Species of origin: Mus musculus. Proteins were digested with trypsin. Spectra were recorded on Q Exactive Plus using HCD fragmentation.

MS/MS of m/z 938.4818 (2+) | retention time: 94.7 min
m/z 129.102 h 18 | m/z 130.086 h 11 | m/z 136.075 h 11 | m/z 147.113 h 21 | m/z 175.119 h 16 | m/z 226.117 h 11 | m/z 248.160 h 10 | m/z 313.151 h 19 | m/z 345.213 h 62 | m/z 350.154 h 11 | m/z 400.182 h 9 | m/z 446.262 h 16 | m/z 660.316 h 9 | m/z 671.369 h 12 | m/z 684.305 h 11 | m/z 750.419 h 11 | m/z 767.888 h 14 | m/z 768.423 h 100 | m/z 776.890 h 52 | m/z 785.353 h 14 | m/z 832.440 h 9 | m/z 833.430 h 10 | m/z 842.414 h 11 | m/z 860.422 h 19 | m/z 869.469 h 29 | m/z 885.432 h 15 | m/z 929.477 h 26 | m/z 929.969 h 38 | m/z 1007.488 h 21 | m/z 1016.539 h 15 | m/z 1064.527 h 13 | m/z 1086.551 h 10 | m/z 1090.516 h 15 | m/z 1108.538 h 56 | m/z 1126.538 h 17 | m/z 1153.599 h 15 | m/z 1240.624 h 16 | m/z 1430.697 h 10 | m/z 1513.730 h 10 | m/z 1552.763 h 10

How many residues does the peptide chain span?
Its length is 18 residues.

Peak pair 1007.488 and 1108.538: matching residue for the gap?
The step is 101.050; threonine (T) has residue mass 101.048 and matches it.

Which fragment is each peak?
| m/z | ion |
|---|---|
| 147.113 | y1+ |
| 248.160 | y2+ |
| 345.213 | y3+ |
| 446.262 | y4+ |
| 671.369 | y6+ |
| 768.423 | y7+ |
| 869.469 | y8+ |
| 1016.539 | y9+ |
| 1153.599 | y10+ |
| 1240.624 | y11+ |
| 1552.763 | y15+ |
| 776.890 | y15++ |
| 833.430 | y16++ |
| 860.422 | b9+ |
| 1007.488 | b10+ |
| 1108.538 | b11+ |
| 1430.697 | b14+ |
| 129.102 | y1-H2O+ |
| 130.086 | y1-NH3+ |
| 750.419 | y7-H2O+ |
| 767.888 | y15-H2O++ |
| 842.414 | b9-H2O+ |
| 1090.516 | b11-H2O+ |
| 1513.730 | b15-H2O+ |
| 929.477 | precursor-H2O++ |
| 929.969 | precursor-NH3++ |
| 226.117 | int(PQ) |
| 313.151 | int(PSGA) |
| 400.182 | int(PSGAS) |

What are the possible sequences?
- [-17.0265]-QVLPSGASHFTPPQTPTK: 99%